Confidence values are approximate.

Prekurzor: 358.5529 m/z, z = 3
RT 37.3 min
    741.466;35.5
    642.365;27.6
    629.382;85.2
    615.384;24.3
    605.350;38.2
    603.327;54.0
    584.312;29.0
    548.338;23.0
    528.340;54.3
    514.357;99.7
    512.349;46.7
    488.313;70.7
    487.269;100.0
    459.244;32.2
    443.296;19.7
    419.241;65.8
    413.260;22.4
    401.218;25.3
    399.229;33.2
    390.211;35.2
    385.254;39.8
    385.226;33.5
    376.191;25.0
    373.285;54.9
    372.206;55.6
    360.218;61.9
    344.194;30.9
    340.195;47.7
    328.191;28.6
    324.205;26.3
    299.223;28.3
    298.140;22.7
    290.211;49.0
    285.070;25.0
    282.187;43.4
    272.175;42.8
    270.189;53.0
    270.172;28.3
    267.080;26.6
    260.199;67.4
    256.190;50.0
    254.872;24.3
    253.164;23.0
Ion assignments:
y2	260.199
b4	340.195
y3	373.285
b5	487.269
y4	488.313
Putative peptide: GGKPFVDILK (firm, 98%)
Mods: none
Elemental formula: C51H84N12O13
Monoisotopic mass: 1072.6281 Da
Share of listed intensity explained: 19%
Bond coverage: 5 of 9
Residues the ladder does not order: G1-P4, L9-K10

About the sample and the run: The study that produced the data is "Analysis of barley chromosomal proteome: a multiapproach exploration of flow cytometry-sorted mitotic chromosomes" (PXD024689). Origin (species): Hordeum vulgare. The study characterises the proteome of barley mitotic metaphase chromosomes purified by flow cytometric sorting, testing several nuclease-assisted protein extraction and peptide fractionation protocols. Enrichment of chromosomal proteins was assessed against the original root-tip homogenate and the chromosome-depleted fraction. Experimental condition: strain: Morex. Enzyme: trypsin. MS used: maXis.